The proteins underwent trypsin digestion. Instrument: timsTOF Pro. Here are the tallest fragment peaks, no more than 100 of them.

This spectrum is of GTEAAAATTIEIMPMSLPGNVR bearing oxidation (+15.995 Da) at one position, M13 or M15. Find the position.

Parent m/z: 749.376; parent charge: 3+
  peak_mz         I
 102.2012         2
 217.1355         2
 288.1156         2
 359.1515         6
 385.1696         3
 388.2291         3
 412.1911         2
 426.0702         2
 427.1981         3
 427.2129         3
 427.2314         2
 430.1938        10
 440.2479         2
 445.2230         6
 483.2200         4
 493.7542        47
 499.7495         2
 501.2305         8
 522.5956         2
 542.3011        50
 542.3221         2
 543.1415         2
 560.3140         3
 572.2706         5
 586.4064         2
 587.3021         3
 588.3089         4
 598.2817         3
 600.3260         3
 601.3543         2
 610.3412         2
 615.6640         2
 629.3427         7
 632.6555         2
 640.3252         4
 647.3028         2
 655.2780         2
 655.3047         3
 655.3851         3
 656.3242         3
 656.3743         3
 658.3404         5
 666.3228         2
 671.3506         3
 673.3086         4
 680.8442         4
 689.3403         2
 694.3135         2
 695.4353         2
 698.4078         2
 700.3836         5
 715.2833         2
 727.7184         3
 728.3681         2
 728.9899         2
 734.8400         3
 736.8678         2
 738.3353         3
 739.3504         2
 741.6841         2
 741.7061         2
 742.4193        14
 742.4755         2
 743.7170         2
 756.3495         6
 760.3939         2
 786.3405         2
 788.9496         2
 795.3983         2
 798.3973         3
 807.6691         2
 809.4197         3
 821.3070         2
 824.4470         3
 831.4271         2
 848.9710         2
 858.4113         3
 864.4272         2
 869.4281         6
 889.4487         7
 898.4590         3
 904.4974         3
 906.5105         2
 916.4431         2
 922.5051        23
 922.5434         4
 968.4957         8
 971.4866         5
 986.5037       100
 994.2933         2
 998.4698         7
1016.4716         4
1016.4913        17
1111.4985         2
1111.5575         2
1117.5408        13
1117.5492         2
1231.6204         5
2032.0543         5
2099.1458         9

What is seen for y9^2+ at 493.7542, y8 at 889.4487 and y9 at 986.5037 fits M15 and does not fit M13. Position of the modification: M15. Written out: GTEAAAATTIEIMPM[+15.9949]SLPGNVR.

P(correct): 99%
Assignments:
* 986.50 = y9
* 542.30 = y5
* 493.75 = y9^2+
* 922.51 = y9-CH4SO
* 1016.49 = b11
* 742.42 = y7
* 430.19 = b5
* 968.50 = y9-H2O
* 501.23 = b6
* 889.45 = y8
* 998.47 = b11-H2O
* 359.15 = b4
* 869.43 = b10-H2O
* 756.35 = b9-H2O
* 445.22 = y8^2+
* 572.27 = b7
* 971.49 = y19-NH3^2+
* 673.31 = b8
* 483.22 = b6-H2O
* 655.39 = y6
* 388.23 = y3
* 655.30 = b8-H2O
* 864.43 = y16-H2O^2+
* 1117.55 = y10
* 1111.56 = b12-H2O
* 736.87 = y13^2+
* 728.37 = y13-NH3^2+
* 288.12 = b3